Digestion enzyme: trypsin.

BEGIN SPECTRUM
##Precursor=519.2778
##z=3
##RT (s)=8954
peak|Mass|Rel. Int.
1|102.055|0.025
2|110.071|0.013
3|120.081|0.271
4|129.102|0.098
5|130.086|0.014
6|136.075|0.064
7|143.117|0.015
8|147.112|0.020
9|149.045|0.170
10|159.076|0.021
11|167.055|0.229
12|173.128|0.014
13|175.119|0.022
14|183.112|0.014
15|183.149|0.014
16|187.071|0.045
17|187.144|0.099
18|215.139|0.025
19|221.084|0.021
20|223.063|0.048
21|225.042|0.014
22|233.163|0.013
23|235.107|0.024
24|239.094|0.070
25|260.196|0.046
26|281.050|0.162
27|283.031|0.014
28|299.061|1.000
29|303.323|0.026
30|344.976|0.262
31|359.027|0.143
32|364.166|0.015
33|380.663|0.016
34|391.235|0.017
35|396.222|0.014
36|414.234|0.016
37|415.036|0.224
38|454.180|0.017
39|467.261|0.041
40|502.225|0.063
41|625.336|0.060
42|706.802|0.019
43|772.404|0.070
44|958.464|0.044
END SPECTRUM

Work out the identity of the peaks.
immonium F = 120.081 | a2 = 187.144 | y1-H2O = 129.102 | y6 = 772.404 | y5 = 625.336 | y2 = 260.196 | y8 = 958.464 | b6-H2O = 467.261 | b2 = 215.139 | immonium E = 102.055 | y1 = 147.112 | y3 = 391.235 | y1-NH3 = 130.086

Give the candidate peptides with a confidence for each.
TLAAAGIGEFSFMLK
Assignment confidence: confident, 98%
Other contenders: none found

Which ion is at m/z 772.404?
m/z 772.404 corresponds to y6, i.e. the last 6 residues (FSFMLK), charge 1+.

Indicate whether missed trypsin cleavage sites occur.
No site was missed.

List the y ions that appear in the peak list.
y1, y2, y3, y5, y6 and y8.

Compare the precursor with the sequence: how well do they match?
The theoretical m/z is 519.2778, which gives an error of 0.0 ppm.